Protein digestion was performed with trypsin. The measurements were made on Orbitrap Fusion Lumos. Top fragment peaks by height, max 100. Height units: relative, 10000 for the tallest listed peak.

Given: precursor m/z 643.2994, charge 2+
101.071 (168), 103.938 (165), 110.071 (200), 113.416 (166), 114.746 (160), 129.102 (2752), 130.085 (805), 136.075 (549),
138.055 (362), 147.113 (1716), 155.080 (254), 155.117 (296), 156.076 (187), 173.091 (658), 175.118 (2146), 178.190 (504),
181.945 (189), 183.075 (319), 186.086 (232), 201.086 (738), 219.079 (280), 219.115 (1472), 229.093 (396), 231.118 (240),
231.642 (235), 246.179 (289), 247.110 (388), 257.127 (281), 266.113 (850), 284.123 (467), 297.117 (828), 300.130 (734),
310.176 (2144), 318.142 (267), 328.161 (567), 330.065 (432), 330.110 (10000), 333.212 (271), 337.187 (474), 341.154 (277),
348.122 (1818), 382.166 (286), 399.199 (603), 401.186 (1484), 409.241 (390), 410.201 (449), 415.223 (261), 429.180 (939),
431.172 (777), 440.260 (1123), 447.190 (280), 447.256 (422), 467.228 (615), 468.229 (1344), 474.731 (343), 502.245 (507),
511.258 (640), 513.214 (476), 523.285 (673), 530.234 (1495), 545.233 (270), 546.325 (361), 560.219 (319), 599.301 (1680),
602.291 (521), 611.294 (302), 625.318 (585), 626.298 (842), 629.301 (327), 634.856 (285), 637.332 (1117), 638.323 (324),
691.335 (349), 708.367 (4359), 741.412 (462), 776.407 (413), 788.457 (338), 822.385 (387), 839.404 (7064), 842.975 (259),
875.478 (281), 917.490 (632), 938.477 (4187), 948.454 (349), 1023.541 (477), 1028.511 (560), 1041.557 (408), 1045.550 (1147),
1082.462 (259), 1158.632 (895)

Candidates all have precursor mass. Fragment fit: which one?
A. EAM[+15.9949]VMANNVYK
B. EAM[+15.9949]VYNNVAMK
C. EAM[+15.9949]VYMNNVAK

A, that is, EAM[+15.9949]VMANNVYK.

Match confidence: firm, 99%
Matched peaks: 129.102 [y1-H2O], 130.085 [y1-NH3], 136.075 [Imm-Y], 147.113 [y1], 173.091 [a2], 183.075 [b2-H2O], 186.086 [int(AN)], 201.086 [b2], 219.079 [int(AM[+15.9949])], 219.115 [int(M[+15.9949]V-CO)], 229.093 [int(NN)], 231.118 [int(VM)], 247.110 [int(M[+15.9949]V)], 284.123 [b3-CH4SO], 300.130 [int(ANN)], 310.176 [y2], 328.161 [int(NNV)], 330.110 [b3-H2O], 348.122 [b3], 399.199 [int(ANNV)], 409.241 [y3], 429.180 [b4-H2O], 431.172 [int(MANN)], 447.190 [b4], 523.285 [y4], 560.219 [b5-H2O], 637.332 [y5], 691.335 [y6-NH3], 708.367 [y6], 822.385 [y7-NH3], 839.404 [y7], 938.477 [y8]